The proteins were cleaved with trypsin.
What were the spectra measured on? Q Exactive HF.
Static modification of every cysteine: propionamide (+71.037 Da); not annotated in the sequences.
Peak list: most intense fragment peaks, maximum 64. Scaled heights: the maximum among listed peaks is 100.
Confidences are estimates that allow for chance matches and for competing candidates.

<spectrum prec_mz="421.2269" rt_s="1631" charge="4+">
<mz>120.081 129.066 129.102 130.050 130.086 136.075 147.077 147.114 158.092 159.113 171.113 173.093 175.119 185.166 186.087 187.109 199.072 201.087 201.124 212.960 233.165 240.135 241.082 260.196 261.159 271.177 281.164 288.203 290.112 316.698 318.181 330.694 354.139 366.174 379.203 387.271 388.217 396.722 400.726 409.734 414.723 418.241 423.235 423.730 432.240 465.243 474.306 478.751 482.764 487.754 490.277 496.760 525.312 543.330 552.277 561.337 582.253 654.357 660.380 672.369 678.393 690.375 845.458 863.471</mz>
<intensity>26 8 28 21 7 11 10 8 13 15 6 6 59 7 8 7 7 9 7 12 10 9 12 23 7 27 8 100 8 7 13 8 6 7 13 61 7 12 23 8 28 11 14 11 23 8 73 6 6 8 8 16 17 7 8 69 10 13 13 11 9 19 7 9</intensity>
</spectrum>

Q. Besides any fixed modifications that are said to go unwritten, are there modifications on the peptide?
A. Nope.

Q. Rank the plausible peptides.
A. EKLHAVNAEESSVLR [0.99]

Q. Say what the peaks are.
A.
y1	175.119
y2	288.203
y3	387.271
y4	474.306
y5	561.337
y6	690.375
b6	678.393
b7++	396.722
b8	863.471
b8++	432.240
b9++	496.760
y1-NH3	158.092
y2-NH3	271.177
y5-H2O	543.330
y6-H2O	672.369
b2-H2O	240.135
b4-H2O	490.277
b5-H2O++	281.164
b6-H2O	660.380
b6-H2O++	330.694
b8-H2O	845.458
b8-H2O++	423.235
b8-NH3++	423.730
b9-H2O++	487.754
b10-H2O++	552.277
internal-SV-CO	159.113
internal-AV	171.113
internal-AE-CO	173.093
internal-NA	186.087
internal-SV	187.109
internal-AE	201.087

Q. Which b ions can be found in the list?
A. b6, b7, b8 and b9.